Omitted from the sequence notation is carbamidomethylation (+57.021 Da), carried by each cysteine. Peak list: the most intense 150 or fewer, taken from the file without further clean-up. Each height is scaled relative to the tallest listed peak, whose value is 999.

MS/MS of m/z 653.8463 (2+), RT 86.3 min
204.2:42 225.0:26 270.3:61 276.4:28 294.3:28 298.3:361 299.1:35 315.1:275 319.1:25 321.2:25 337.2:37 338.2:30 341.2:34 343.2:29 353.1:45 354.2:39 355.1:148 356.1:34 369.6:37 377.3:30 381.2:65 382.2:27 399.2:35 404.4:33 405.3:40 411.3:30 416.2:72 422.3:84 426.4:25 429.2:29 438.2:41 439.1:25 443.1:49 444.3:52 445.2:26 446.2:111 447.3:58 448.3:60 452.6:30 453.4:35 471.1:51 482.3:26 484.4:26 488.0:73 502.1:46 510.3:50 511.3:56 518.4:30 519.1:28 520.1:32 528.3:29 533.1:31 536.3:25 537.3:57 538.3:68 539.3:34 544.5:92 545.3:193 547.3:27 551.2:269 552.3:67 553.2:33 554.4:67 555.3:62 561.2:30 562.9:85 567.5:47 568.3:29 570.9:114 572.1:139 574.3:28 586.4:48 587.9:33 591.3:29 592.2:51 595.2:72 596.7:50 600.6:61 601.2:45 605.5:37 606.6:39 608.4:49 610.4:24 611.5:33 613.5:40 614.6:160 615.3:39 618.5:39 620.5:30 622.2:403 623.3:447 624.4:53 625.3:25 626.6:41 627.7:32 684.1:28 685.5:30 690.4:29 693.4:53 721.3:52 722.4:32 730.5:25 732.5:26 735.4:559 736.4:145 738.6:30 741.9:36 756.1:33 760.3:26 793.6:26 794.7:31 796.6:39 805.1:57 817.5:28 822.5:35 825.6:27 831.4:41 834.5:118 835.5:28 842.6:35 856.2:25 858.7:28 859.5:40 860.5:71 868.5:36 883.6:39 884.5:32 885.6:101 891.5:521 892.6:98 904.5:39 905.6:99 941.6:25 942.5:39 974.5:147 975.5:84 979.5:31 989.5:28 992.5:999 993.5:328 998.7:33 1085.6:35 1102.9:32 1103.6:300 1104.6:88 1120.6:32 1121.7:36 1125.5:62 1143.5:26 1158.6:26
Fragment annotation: b2 at 315.1, b3 at 416.2, y3 at 422.3, y8^2 at 446.2, y4 at 551.2, y4 isotope at 552.3, y5 at 622.2, y6 at 735.4, y6 isotope at 736.4, y7-17 at 817.5, y7 at 834.5, y7 isotope at 835.5, b8 at 885.6, y8 at 891.5, y8 isotope at 892.6, y9-18 at 974.5, y9 at 992.5, y9 isotope at 993.5, y10 at 1120.6, b10-17 at 1143.5
Possible peptides:
1. WQTGVLAEQFK, 99%
Molecular formula: C61H91N15O17
Monoisotopic mass: 1305.6717 Da
Bond coverage: 8 of 10
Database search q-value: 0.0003

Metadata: The sample was prepared from Arabidopsis thaliana. Recorded for this sample: strain: Col-0; material: whole seedlings; genotype: wild type; treatment: GFP-Trap pull-down; time: 2 weeks; medium: half-strength MS agar; extract: GFP-Trap co-immunoprecipitate, in-gel trypsin digest. The peptides result from digestion with trypsin. Note that the data were acquired on LTQ Orbitrap Velos with CID fragmentation. Fragment masses are of low resolution, good to about 0.5 m/z.